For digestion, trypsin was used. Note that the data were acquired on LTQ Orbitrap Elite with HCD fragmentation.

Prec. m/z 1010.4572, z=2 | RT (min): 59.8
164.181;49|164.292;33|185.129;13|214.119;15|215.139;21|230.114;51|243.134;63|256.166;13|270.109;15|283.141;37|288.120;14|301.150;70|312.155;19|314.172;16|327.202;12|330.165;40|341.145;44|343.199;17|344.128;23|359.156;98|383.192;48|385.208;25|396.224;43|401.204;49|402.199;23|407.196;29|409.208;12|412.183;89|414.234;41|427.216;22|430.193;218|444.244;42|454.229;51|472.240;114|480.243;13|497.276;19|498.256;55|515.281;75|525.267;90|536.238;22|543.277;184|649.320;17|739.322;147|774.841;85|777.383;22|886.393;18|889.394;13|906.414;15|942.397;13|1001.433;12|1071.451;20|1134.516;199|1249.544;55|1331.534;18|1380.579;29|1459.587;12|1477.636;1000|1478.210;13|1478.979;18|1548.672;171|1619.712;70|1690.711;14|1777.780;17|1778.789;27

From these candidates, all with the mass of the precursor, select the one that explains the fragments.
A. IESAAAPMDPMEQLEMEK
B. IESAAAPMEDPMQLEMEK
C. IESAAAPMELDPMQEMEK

Option A. The number of matched b and y ions is 20 for A, 18 for B and 16 for C.

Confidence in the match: 0.99
Peak assignments:
214.12: internal AAA
215.14: a2
230.11: internal SAA
243.13: b2
270.11: internal ESA-H2O
288.12: internal ESA
301.15: internal SAAA
312.16: b3-H2O
330.17: b3
344.13: internal PMD
359.16: internal ESAA
383.19: b4-H2O
401.20: b4
407.20: y3
444.24: a5
454.23: b5-H2O
472.24: b5
515.28: a6
525.27: b6-H2O
536.24: y4
543.28: b6
649.32: y5
739.32: y12++
774.84: y13++
777.38: y6
886.39: b9
889.39: y16++
1134.52: y9
1249.54: y10
1380.58: y11
1477.64: y12
1548.67: y13
1619.71: y14
1777.78: y16
1778.79: y16 M+1